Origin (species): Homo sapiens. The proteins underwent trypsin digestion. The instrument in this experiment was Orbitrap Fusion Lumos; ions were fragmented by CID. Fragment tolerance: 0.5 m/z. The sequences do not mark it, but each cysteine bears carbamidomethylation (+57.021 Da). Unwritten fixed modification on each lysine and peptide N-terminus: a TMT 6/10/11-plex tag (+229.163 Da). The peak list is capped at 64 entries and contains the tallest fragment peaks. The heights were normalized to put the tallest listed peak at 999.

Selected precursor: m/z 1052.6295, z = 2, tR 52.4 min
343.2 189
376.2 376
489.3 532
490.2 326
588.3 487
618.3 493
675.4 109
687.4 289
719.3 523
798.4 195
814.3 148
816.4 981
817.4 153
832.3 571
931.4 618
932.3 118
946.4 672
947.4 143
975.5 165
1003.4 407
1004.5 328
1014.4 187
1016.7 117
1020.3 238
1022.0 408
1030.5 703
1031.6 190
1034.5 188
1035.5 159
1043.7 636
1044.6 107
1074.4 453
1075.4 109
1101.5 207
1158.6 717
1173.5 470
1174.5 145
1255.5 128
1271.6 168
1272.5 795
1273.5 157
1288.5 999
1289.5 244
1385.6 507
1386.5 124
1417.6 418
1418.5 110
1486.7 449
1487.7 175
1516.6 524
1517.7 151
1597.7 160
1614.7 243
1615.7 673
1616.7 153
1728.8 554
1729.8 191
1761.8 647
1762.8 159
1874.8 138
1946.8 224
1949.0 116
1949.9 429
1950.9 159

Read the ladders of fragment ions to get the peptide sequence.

For the precursor at m/z 1052.6295 in charge state 2+, the neutral mass is 2103.244 Da.

Here is the y series, read from the C-terminus and starting from water plus a proton (19.018):
y1 376.2: +357.2 = K(+229.16)
y2 489.3: +113.1 = L/I
y3 588.3: +99.0 = V
y4 687.4: +99.1 = V
y5 816.4: +129.0 = E
y6 931.4: +115.0 = D
y7 1030.5: +99.1 = V
y8 1101.5: +71.0 = A
y9 1158.6: +57.1 = G
y10 1272.5: +113.9 = N
y11 1385.6: +113.1 = L/I
y12 1486.7: +101.1 = T
y13 1614.7: +128.0 = Q
y14 1761.8: +147.1 = F
The gap from the last y ion to the whole peptide (MH+) is 342.5, which corresponds to L/I with the terminal +229.16

From the N-terminus, the b series, with one proton (1.007) as its origin:
b1 343.2: +342.2 = L/I with the terminal +229.16
b3 618.3: +275.1 = possibly C(+57.02) + D, or F + Q, or M(+15.99) + Q (order not shown)
b4 719.3: +101.0 = T
b5 832.3: +113.0 = L/I
b6 946.4: +114.1 = N
b7 1003.4: +57.0 = G
b8 1074.4: +71.0 = A
b9 1173.5: +99.1 = V
b10 1288.5: +115.0 = D
b11 1417.6: +129.1 = E
b12 1516.6: +99.0 = V
b13 1615.7: +99.1 = V
b14 1728.8: +113.1 = L/I
Delta mass, final b ion to full peptide (MH+ minus water): 357.4 = K(+229.16)

The peptide matched here is IFQTLNGAVDEVVLK; its mass is calculated as 2103.235 Da. Note that the steps do not separate L from I.

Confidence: secure
Fragment annotation: 1288.5 (b10); 816.4 (y5); 1272.5 (y10); 1158.6 (y9); 1030.5 (y7); 1615.7 (b13); 946.4 (b6); 1761.8 (y14); 1043.7 (prec-H2O^2+); 931.4 (y6); 832.3 (b5); 1728.8 (b14); 489.3 (y2); 1516.6 (b12); 719.3 (b4); 1385.6 (y11); 618.3 (b3); 588.3 (y3); 1173.5 (b9); 1074.4 (b8); 1486.7 (y12); 1417.6 (b11); 1003.4 (b7); 376.2 (y1); 1004.5 (b7 M+1); 687.4 (y4); 1289.5 (b10 M+1); 1614.7 (y13); 1101.5 (y8); 798.4 (y5-H2O); 1729.8 (b14 M+1); 1031.6 (y7 M+1); 343.2 (b1); 1487.7 (y12 M+1); 1271.6 (b10-NH3); 1597.7 (b13-H2O or y13-NH3); 1762.8 (y14 M+1); 1273.5 (y10 M+1); 1616.7 (b13 M+1); 817.4 (y5 M+1); 1517.7 (b12 M+1); 814.3 (b5-H2O); 1174.5 (b9 M+1); 947.4 (b6 M+1); 1255.5 (y10-NH3); 1386.5 (y11 M+1); 932.3 (y6 M+1); 1418.5 (b11 M+1); 1075.4 (b8 M+1)